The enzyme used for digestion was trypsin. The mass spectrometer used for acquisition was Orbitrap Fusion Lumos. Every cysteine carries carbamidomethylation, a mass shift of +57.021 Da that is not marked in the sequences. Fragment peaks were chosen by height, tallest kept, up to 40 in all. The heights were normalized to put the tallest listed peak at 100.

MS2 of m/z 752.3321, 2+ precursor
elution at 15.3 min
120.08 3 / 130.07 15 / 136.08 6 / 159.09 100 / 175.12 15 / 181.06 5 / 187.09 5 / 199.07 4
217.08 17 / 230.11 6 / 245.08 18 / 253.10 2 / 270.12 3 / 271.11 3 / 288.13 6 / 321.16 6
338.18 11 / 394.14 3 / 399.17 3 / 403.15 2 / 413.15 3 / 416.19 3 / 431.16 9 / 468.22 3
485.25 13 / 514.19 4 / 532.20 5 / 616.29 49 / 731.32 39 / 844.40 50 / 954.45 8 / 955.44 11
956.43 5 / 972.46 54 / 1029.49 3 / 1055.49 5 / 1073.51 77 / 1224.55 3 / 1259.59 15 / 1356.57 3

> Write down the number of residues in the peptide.
A total of 11 residues.

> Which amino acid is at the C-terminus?
The residue is arginine (R).

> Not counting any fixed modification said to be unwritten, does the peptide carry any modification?
The answer is no.

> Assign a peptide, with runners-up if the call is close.
DEWTQLDMFYR
Certainty: almost certain, 99%
Could also be: none close

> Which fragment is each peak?
* 120.08 = imm. F
* 136.08 = imm. Y
* 159.09 = imm. W
* 175.12 = y1
* 217.08 = a2
* 230.11 = internal-TQ
* 245.08 = b2
* 270.12 = internal-WT-H2O
* 288.13 = internal-WT
* 321.16 = y2-NH3
* 338.18 = y2
* 394.14 = internal-DMF
* 413.15 = b3-H2O
* 416.19 = internal-WTQ
* 431.16 = b3
* 468.22 = y3-NH3
* 485.25 = y3
* 514.19 = b4-H2O
* 532.20 = b4
* 616.29 = y4
* 731.32 = y5
* 844.40 = y6
* 954.45 = y7-H2O
* 955.44 = y7-NH3
* 972.46 = y7
* 1055.49 = y8-H2O
* 1073.51 = y8
* 1259.59 = y9

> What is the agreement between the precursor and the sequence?
Since the calculated m/z is 752.3323, the error works out to -0.2 ppm.

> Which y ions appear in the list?
y1, y2, y3, y4, y5, y6, y7, y8 and y9.